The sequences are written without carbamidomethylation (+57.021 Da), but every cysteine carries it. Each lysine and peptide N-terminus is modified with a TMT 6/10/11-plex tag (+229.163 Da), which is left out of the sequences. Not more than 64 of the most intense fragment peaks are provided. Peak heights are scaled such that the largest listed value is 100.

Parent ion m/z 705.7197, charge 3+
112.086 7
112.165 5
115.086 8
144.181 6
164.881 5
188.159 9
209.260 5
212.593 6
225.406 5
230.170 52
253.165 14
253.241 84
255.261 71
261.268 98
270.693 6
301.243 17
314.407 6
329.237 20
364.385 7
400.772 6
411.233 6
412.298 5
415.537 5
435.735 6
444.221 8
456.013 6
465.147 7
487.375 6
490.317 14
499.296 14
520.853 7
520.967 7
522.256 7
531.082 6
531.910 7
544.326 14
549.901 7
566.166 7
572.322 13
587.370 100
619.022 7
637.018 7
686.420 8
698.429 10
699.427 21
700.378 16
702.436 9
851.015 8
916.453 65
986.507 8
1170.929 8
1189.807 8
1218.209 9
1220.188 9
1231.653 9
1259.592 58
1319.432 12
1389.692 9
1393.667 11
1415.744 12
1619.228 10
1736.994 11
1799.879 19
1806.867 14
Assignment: VNEQTDVEDIRPGGK [very strong]
Chemical formula: C84[13C]8H153N23[15N]2O31 | Calculated monoisotopic mass: 2114.1373 Da | Precursor mass error: -0.0 ppm | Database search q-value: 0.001 | Protein: Uncharacterized protein (MGAL_10B029100, A0A8B6DM52) | Residues: 212-226 | Protein's organism: Mytilus galloprovincialis
Labelled peaks:
y(4)	587.37
b(6)	916.45
b(9)	1259.59
whole tag	230.17
b(1)	329.24
a(1)	301.24
b(4)	700.38
y(3)	490.32
a(3)	544.33
b(3)	572.32
immonium R-NH3	112.09

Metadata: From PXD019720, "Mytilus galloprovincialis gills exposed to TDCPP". The analysed material came from Mytilus galloprovincialis. Sample conditions: run type: fraction series; material: gills; mixed conditions: control, solvent control (acetone) and TDCPP 10 µg/L at 7 and 28 days; extract: high pH reversed-phase peptide fraction; fraction: fraction 2. The digestion used trypsin. The instrument in this experiment was LTQ Orbitrap Elite.